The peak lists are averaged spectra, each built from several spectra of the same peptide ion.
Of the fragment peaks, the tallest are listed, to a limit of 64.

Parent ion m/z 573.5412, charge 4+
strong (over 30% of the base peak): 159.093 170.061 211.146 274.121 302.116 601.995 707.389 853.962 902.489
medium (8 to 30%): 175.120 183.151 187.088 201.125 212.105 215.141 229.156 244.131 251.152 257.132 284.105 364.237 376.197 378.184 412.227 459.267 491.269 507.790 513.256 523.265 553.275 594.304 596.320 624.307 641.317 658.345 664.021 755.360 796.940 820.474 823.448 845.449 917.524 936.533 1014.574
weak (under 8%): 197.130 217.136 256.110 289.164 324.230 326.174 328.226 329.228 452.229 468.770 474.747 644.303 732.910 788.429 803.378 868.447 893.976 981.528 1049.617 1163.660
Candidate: DWWPNQLRVDLLNQHSNR
Certainty: 0.99
Molecular formula: C101H151N33O29
Calculated mass: 2290.1355 Da
Matched intensity: 50%
Bonds covered: 13 of 17
Protein match: Catalase-peroxidase (katG, P13029)
Protein positions: 35-52
Peak labels: 175.120 is y1 +R, 289.164 is y2 +N, 376.197 is y3 +S, 513.256 is y4 +H, 257.132 is y4 2+, 641.317 is y5 +Q, 755.360 is y6 +N, 378.184 is y6 2+, 868.447 is y7 +L, 981.528 is y8 +L, 491.269 is y8 2+, 732.910 is y12 2+, 796.940 is y13 2+ +Q, 853.962 is y14 2+ +N, 902.489 is y15 2+ +P, 601.995 is y15 3+, 664.021 is y16 3+ +W, 302.116 is b2 +DW, 788.429 is y13-NH3 2+, 845.449 is y14-NH3 2+, 893.976 is y15-NH3 2+, 284.105 is b2-H2O, 274.121 is a2, 212.105 is internal PN, 159.093 is immonium W

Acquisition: Derived from Escherichia coli. The fragmentation method was HCD.